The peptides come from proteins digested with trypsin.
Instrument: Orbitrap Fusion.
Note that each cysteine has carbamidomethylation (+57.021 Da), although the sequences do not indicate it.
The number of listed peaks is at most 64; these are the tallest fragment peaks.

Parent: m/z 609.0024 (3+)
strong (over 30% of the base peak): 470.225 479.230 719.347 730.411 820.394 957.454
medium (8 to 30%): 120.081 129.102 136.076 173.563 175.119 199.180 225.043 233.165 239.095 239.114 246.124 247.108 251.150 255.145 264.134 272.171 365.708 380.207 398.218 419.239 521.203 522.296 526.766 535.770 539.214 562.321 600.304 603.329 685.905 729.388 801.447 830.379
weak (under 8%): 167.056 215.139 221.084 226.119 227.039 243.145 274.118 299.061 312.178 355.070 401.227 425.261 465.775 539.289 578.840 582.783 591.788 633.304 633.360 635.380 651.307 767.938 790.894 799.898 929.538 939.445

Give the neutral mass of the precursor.
Applying (m/z − 1.00728) × 3 yields 1823.985 Da.

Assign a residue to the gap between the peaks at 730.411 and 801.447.
Observed 71.036, residue mass 71.037, matched to alanine (A).

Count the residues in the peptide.
Number of residues: 15.

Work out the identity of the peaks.
175.119: y1 +R, 312.178: y2 +H, 425.261: y3 +L, 562.321: y4 +H, 633.360: y5 +A, 730.411: y6 +P, 365.708: y6(2+), 801.447: y7 +A, 401.227: y7(2+), 929.538: y8 +K, 522.296: y9(2+) +N, 578.840: y10(2+) +L, 635.380: y11(2+) +L, 685.905: y12(2+) +T, 274.118: b2-18, 539.214: b4-17, 651.307: b5-18, 539.289: b9-18(2+), 264.134: a2, 603.329: p-17(3+), 419.239: PAHL internal, 136.076: imm(Y)

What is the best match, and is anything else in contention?
QYYTLLNKAPAHLHR
Probability correct: 0.99